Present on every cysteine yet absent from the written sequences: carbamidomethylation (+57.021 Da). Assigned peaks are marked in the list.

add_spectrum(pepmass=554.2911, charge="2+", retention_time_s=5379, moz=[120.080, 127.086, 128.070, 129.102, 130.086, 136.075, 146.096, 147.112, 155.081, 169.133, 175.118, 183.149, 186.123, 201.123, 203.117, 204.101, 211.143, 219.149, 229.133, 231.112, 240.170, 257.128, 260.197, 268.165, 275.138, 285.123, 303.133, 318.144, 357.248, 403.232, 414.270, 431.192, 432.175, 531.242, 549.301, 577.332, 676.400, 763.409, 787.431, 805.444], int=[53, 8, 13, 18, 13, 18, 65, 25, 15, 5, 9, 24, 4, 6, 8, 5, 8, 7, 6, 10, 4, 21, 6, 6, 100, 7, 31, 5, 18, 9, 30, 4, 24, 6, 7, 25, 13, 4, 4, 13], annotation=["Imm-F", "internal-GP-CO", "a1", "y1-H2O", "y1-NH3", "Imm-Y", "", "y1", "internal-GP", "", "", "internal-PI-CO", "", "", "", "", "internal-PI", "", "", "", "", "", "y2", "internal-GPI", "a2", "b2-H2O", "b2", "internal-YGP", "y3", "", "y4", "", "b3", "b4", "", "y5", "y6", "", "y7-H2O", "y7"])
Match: (+26.02)-EFEVYGPIK
ID confidence: 0.90
Modifications: an acetaldehyde adduct on the N-terminus; Monoisotopic mass: 1106.5648 Da; Error: +2.6 ppm; Intensity explained: 73%; Cleavages seen: 7 of 8; Protein match: U1 small nuclear ribonucleoprotein 70 kDa (SNRNP70, P08621); Organism: Homo sapiens; Order taken from the database: E1-F2

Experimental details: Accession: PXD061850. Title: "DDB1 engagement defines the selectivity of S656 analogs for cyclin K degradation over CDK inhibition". The biological material was derived from Homo sapiens. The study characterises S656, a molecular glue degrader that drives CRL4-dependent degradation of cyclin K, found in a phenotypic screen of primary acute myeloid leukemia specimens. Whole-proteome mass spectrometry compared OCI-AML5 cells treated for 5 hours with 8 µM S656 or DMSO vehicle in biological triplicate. Sample details: strain: OCI-AML5; material: cells. Proteins were subjected to digestion with trypsin. Tandem mass spectra were obtained on Q Exactive HF by means of HCD fragmentation.